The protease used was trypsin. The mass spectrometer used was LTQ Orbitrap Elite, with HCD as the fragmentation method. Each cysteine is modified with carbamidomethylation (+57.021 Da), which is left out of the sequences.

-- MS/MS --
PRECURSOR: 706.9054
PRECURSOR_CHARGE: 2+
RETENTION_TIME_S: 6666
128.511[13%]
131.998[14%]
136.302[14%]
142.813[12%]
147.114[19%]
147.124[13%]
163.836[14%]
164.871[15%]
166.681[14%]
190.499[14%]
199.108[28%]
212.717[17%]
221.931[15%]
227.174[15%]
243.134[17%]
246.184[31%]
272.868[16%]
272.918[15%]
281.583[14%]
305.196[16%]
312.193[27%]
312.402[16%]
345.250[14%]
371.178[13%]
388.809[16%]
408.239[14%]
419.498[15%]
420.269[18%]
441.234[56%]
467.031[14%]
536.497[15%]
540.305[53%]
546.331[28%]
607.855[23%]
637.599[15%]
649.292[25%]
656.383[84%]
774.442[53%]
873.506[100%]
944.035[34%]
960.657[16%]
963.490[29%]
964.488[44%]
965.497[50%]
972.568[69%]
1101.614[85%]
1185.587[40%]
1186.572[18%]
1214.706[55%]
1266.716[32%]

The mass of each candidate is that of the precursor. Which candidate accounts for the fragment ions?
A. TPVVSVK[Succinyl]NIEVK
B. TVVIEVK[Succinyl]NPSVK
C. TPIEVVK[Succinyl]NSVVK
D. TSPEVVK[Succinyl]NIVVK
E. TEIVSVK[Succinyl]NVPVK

C.

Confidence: secure, 99%
Annotated peaks: {"y1": 147.114, "b2": 199.108, "internal IE": 243.134, "y2": 246.184, "b3": 312.193, "y3": 345.250, "b4": 441.234, "b5": 540.305, "y5": 546.331, "y10^2": 607.855, "y11^2": 656.383, "y6": 774.442, "y7": 873.506, "b8-NH3": 964.488, "b8-NH3 iso1": 965.497, "y8": 972.568, "y9": 1101.614, "y10": 1214.706, "b11": 1266.716}